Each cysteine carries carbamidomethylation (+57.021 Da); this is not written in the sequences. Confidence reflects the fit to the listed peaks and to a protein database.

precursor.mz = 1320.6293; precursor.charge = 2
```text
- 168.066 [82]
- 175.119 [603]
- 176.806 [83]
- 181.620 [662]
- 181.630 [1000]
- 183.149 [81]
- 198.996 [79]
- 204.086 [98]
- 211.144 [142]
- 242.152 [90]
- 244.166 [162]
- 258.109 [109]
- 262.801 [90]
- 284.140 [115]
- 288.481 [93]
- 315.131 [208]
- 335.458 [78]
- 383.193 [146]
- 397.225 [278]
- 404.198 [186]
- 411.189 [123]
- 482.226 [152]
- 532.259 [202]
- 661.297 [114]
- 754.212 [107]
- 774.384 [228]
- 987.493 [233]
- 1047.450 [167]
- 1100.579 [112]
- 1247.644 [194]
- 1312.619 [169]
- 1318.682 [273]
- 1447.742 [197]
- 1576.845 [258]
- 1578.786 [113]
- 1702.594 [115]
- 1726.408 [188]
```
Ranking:
1) QEGIATSDNFMQAFLNVLEQCPK: almost certain, 99%
Modified residues: only the fixed ones
Calculated mass: 2639.2360 Da
Precursor mass error: +3.1 ppm
Backbone bonds with an ion: 11 of 22
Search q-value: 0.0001
Stretches of unproven order: Q1-E2, I4-Q12, N16-V17, P22-K23
Ion assignments:
```text
- 168.066 [82] ?
- 175.119 [603] ?
- 176.806 [83] ?
- 181.620 [662] ?
- 181.630 [1000] ?
- 183.149 [81] ?
- 198.996 [79] ?
- 204.086 [98] ?
- 211.144 [142] ?
- 242.152 [90] internal GIA
- 244.166 [162] y2
- 258.109 [109] b2
- 262.801 [90] ?
- 284.140 [115] ?
- 288.481 [93] ?
- 315.131 [208] b3
- 335.458 [78] ?
- 383.193 [146] ?
- 397.225 [278] ?
- 404.198 [186] y3
- 411.189 [123] b4-17
- 482.226 [152] b5-17
- 532.259 [202] y4
- 661.297 [114] y5
- 754.212 [107] ?
- 774.384 [228] y6
- 987.493 [233] y8
- 1047.450 [167] ?
- 1100.579 [112] y9
- 1247.644 [194] y10
- 1312.619 [169] ?
- 1318.682 [273] y11
- 1447.742 [197] ?
- 1576.845 [258] ?
- 1578.786 [113] ?
- 1702.594 [115] ?
- 1726.408 [188] ?
```

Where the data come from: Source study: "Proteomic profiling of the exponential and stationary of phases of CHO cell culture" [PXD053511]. The sample is from Cricetulus griseus. The sample: strain: CHO-K1GS (non-antibody producing); material: cell pellet; medium: CD FortiCHO with 4 mM L-glutamine; treatment: cycloheximide before harvest; dose: 100 µg/ml for 5 min; time: 96 h (exponential phase). Digestion enzyme: trypsin. The instrument in this experiment was Orbitrap Eclipse; ions were fragmented by HCD.